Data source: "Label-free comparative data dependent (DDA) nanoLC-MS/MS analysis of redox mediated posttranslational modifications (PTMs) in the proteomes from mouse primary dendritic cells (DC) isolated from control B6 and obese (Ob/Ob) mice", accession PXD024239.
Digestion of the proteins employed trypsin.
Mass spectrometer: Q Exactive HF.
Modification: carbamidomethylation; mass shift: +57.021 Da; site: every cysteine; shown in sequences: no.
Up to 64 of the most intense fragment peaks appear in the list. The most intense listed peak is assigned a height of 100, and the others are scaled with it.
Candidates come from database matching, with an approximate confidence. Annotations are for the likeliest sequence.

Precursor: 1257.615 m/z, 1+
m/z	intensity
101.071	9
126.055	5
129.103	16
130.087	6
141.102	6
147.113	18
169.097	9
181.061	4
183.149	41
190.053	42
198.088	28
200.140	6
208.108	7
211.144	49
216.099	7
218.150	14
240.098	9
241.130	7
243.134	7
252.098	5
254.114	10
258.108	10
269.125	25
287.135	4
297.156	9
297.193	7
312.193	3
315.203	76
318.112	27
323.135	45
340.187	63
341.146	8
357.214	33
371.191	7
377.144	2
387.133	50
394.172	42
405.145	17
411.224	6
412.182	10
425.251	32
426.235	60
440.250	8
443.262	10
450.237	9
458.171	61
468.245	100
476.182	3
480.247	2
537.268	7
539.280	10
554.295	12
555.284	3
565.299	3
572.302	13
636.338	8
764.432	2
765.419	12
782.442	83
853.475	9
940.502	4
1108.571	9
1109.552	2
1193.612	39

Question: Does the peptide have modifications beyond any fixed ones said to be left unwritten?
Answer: Yes, the peptide is modified: acetylation on the N-terminus and oxidation on M1.

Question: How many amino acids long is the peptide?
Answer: Residues: 11.

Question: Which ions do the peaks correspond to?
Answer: 101.07 (immonium Q), 129.10 (y1-H2O), 147.11 (y1), 190.05 (b1), 200.14 (y2-H2O), 218.15 (y2), 254.11 (b2-CH4SO), 269.13 (internal-QSA-H2O), 287.14 (internal-QSA), 297.16 (internal-QPA), 297.19 (y3-H2O), 315.20 (y3), 318.11 (b2), 340.19 (internal-PLE), 341.15 (b3-CH4SO), 371.19 (internal-LEQ), 405.15 (b3), 411.22 (internal-APLE), 412.18 (b4-CH4SO), 425.25 (y4-H2O), 443.26 (y4), 468.25 (internal-PLEQ), 476.18 (b4), 554.30 (y5-H2O), 565.30 (internal-PLEQP), 572.30 (y5), 636.34 (internal-PLEQPA), 764.43 (y7-H2O), 765.42 (y7-NH3), 782.44 (y7), 853.48 (y8), 940.50 (y9), 1193.61 (prec-CH4SO)

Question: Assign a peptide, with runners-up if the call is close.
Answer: [Acetyl]-M[Oxidation]QSAPLEQPAK
ID confidence: confident
Close rivals: none

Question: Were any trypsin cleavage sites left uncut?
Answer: Zero missed sites.